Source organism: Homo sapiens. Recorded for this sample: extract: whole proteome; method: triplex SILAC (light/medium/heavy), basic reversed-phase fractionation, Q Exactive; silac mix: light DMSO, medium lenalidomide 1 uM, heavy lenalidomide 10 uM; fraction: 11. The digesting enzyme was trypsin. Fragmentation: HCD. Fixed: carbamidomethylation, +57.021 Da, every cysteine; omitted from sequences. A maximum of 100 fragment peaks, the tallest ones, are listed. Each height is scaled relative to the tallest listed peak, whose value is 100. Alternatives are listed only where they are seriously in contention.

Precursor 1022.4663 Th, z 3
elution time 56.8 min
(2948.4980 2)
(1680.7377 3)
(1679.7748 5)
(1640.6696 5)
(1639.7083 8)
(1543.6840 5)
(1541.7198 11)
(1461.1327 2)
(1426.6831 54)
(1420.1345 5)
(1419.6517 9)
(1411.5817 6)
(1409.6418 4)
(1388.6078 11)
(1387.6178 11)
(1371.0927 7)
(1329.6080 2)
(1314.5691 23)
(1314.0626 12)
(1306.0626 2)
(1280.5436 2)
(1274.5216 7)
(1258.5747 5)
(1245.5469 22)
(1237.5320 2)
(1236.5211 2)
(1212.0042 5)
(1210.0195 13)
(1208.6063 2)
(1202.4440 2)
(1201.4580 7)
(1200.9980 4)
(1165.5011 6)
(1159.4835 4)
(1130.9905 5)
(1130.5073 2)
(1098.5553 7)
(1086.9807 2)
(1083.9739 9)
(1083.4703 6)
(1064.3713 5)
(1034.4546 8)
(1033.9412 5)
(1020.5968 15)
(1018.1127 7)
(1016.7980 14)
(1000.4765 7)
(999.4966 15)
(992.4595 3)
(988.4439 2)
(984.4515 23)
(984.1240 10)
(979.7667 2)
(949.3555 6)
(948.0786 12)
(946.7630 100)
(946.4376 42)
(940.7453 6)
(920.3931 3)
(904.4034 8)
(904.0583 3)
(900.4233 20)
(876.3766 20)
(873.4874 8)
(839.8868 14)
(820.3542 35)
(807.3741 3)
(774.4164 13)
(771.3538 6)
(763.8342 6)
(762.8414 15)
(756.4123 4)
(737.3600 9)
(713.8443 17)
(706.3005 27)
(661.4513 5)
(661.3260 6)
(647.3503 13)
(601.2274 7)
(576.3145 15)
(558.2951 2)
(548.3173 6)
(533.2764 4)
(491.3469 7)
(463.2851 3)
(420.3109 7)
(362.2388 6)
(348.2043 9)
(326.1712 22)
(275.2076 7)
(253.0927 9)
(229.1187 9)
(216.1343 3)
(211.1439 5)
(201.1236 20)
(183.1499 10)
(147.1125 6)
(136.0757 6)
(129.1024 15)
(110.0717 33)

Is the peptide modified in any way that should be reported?
No.

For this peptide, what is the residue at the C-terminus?
It is lysine (K).

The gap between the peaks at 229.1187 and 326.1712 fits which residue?
They sit 97.0525 apart, and that matches proline (P) (residue mass 97.0528).

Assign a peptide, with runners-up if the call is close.
DLPIHACSYCGIHDPACVVYCNTSKK (confidence 99%)

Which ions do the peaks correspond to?
immonium H 110.0717; y1-H2O 129.1024; immonium Y 136.0757; y1 147.1125; int(LP-CO) 183.1499; a2 201.1236; int(LP) 211.1439; int(SK) 216.1343; b2 229.1187; int(HD) 253.0927; y2 275.2076; b3 326.1712; int(PIH) 348.2043; y3 362.2388; y4 463.2851; a5 548.3173; b5-H2O 558.2951; b5 576.3145; b6 647.3503; y12++ 713.8443; y6 737.3600; b13++ 762.8414; y13++ 771.3538; b7 807.3741; b14++ 820.3542; y14++ 839.8868; y7 900.4233; b16++ 904.4034; y25+++ 984.1240; y25+++ M+1 984.4515; y8 999.4966; precursor-NH3+++ 1016.7980; b18++ 1033.9412; b19++ 1083.4703; b19++ M+1 1083.9739; y9 1098.5553; y20-H2O++ 1200.9980; y20++ 1210.0195; y21-H2O++ 1236.5211; y21++ 1245.5469; y10 1258.5747; b11 1274.5216; y22++ 1314.0626; y22++ M+1 1314.5691; y11 1329.6080; b12 1387.6178; y12-NH3 1409.6418; y12 1426.6831; y13 1541.7198; b14 1639.7083